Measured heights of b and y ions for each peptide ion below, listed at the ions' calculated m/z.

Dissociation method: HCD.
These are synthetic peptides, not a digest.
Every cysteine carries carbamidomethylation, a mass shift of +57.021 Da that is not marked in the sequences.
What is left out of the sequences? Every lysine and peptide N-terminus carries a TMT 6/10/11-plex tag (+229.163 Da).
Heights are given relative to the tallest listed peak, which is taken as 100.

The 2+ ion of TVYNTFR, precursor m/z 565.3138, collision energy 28
175.119 ... 100.0 y1
322.187 ... 12.0 y2
331.218 ... 31.0 b1
423.235 ... 6.0 y3
430.286 ... 35.0 b2
537.278 ... 8.0 y4
593.350 ... 26.0 b3
700.341 ... 17.0 y5
707.393 ... 33.0 b4
799.410 ... 30.0 y6
808.440 ... 56.0 b5
955.509 ... 35.0 b6

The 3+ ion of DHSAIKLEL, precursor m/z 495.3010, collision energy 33
132.102 ... 9.4 y1
241.632 ... 37.5 b2^2
261.145 ... 3.1 y2
285.148 ... 78.1 b3^2
320.666 ... 81.2 b4^2
345.197 ... 15.6 b1
374.229 ... 3.1 y3
377.208 ... 18.7 b5^2
482.256 ... 40.6 b2
555.837 ... 100.0 b6^2
569.288 ... 12.5 b3
612.379 ... 21.9 b7^2
640.325 ... 37.5 b4
676.901 ... 15.6 b8^2
731.486 ... 34.4 y4
753.409 ... 3.1 b5
844.570 ... 15.6 y5
915.608 ... 6.2 y6

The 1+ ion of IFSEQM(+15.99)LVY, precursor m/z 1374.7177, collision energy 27
343.254 ... 10.0 b1
490.323 ... 11.0 b2
577.355 ... 8.0 b3
706.397 ... 21.0 b4
834.456 ... 34.0 b5
981.491 ... 30.0 b6
1032.471 ... 3.0 y8
1094.575 ... 52.0 b7
1193.644 ... 100.0 b8

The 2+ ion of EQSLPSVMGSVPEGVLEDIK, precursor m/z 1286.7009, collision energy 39
359.213 ... 30.0 b1
376.276 ... 46.0 y1
487.271 ... 38.0 b2
489.360 ... 84.0 y2
574.303 ... 100.0 b3
604.387 ... 24.0 y3
687.387 ... 83.0 b4
733.429 ... 15.0 y4
784.440 ... 4.0 b5
846.513 ... 16.0 y5
871.472 ... 15.0 b6
945.582 ... 3.0 y6
970.541 ... 14.0 b7
1002.603 ... 13.0 y7
1101.581 ... 9.0 b8
1131.646 ... 2.0 y8
1158.603 ... 5.0 b9
1228.699 ... 52.0 y9
1245.635 ... 13.0 b10
1327.767 ... 7.0 y10
1344.703 ... 8.0 b11
1414.799 ... 2.0 y11
1471.821 ... 6.0 y12
1602.861 ... 4.0 y13
1886.014 ... 3.0 y16

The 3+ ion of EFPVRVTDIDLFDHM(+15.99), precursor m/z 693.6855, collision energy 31
166.053 ... 15.0 y1
303.112 ... 22.0 y2
359.213 ... 4.0 b1
418.139 ... 6.0 y3
429.755 ... 6.0 b5^2
506.281 ... 7.0 b2
565.208 ... 2.0 y4
587.327 ... 37.0 b8^2
643.869 ... 3.0 b9^2
678.292 ... 5.0 y5
689.327 ... 2.0 y11^2
701.382 ... 61.0 b10^2
757.924 ... 28.0 b11^2
831.459 ... 18.0 b12^2
888.972 ... 100.0 b13^2
906.403 ... 4.0 y7
957.502 ... 4.0 b14^2

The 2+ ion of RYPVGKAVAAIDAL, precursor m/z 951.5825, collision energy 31
203.139 ... 2.0 y2
386.271 ... 14.0 b1
549.335 ... 6.0 b2
615.890 ... 12.0 b7^2
665.424 ... 28.0 b8^2
700.943 ... 40.0 b9^2
745.456 ... 4.0 b4
850.517 ... 100.0 b12^2
1100.688 ... 1.0 y9
1157.709 ... 3.0 y10
1159.735 ... 1.0 b6
1329.841 ... 2.0 b8
1353.830 ... 3.0 y12
1516.894 ... 3.0 y13

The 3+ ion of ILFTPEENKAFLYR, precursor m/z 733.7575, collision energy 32
175.119 ... 40.0 y1
338.182 ... 8.0 y2
343.254 ... 55.0 b1
451.266 ... 5.0 y3
456.338 ... 35.0 b2
513.819 ... 5.0 y6^2
570.840 ... 45.0 y7^2
598.335 ... 6.0 y4
603.407 ... 25.0 b3
635.361 ... 38.0 y8^2
669.372 ... 7.0 y5
704.454 ... 37.0 b4
748.409 ... 52.0 y10^2
765.950 ... 18.0 b9^2
798.933 ... 33.0 y11^2
801.469 ... 28.0 b10^2
872.467 ... 60.0 y12^2
875.003 ... 33.0 b11^2
929.009 ... 100.0 y13^2
930.550 ... 15.0 b6
931.545 ... 45.0 b12^2
1013.077 ... 44.0 b13^2
1059.592 ... 10.0 b7
1140.673 ... 4.0 y7
1495.811 ... 13.0 y10

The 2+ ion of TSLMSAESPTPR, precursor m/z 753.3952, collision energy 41
175.119 ... 49.2 y1
272.172 ... 63.1 y2
331.218 ... 72.3 b1
418.250 ... 86.1 b2
470.272 ... 32.3 y4
531.334 ... 86.1 b3
557.304 ... 100.0 y5
662.374 ... 72.3 b4
686.347 ... 9.2 y6
749.406 ... 75.4 b5
757.384 ... 10.8 y7
820.444 ... 53.9 b6
844.416 ... 24.6 y8
949.486 ... 70.8 b7
975.456 ... 21.5 y9
1036.518 ... 32.3 b8
1088.541 ... 15.4 y10
1175.573 ... 32.3 y11
1234.619 ... 4.6 b10

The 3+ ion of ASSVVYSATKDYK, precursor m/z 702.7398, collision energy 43
301.207 ... 51.0 b1
376.276 ... 92.0 y1
388.239 ... 43.0 b2
475.271 ... 79.0 b3
506.316 ... 8.0 y4^2
539.339 ... 92.0 y2
556.839 ... 6.0 y5^2
574.340 ... 100.0 b4
592.358 ... 6.0 y6^2
635.874 ... 8.0 y7^2
654.366 ... 27.0 y3
673.408 ... 60.0 b5
717.406 ... 12.0 y8^2
766.940 ... 5.0 y9^2
784.440 ... 15.0 b11^2
836.472 ... 19.0 b6
903.506 ... 5.0 y12^2
923.504 ... 12.0 b7
994.541 ... 8.0 b8
1011.624 ... 3.0 y4
1095.588 ... 4.0 b9
1112.672 ... 6.0 y5
1183.709 ... 4.0 y6
1270.741 ... 5.0 y7

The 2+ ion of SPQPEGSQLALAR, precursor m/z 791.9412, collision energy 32
175.119 ... 29.0 y1
246.156 ... 5.0 y2
317.202 ... 99.0 b1
359.240 ... 3.0 y3
414.255 ... 2.0 b2
430.277 ... 5.0 y4
521.288 ... 7.0 y10^2
542.314 ... 46.0 b3
633.844 ... 8.0 y12^2
671.420 ... 2.0 y6
758.452 ... 3.0 y7
768.409 ... 18.0 b5
815.473 ... 23.0 y8
825.430 ... 5.0 b6
912.462 ... 4.0 b7
944.516 ... 4.0 y9
1040.521 ... 11.0 b8
1041.569 ... 83.0 y10
1153.605 ... 7.0 b9
1169.627 ... 7.0 y11
1224.642 ... 11.0 b10
1266.680 ... 100.0 y12
1337.726 ... 6.0 b11
1408.763 ... 12.0 b12

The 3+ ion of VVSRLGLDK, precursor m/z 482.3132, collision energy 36
329.239 ... 28.6 b1
336.224 ... 28.6 b4^2
376.276 ... 100.0 y1
392.766 ... 2.4 b5^2
421.276 ... 2.4 b6^2
428.307 ... 33.3 b2
465.800 ... 4.8 y6^2
477.819 ... 9.5 b7^2
491.303 ... 83.3 y2
509.316 ... 7.1 y7^2
515.339 ... 14.3 b3
535.332 ... 59.5 b8^2
558.851 ... 21.4 y8^2
604.387 ... 16.7 y3
661.408 ... 52.4 y4
774.492 ... 16.7 y5

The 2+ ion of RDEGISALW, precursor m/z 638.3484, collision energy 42
205.097 ... 59.0 y1
318.181 ... 15.0 y2
344.185 ... 31.0 b4^2
386.271 ... 15.0 b1
400.727 ... 21.0 b5^2
444.243 ... 100.0 b6^2
479.761 ... 43.0 b7^2
501.298 ... 19.0 b2
536.303 ... 4.0 b8^2
630.341 ... 18.0 b3
687.362 ... 23.0 b4
800.446 ... 17.0 b5
887.478 ... 60.0 b6
958.516 ... 56.0 b7
1071.600 ... 5.0 b8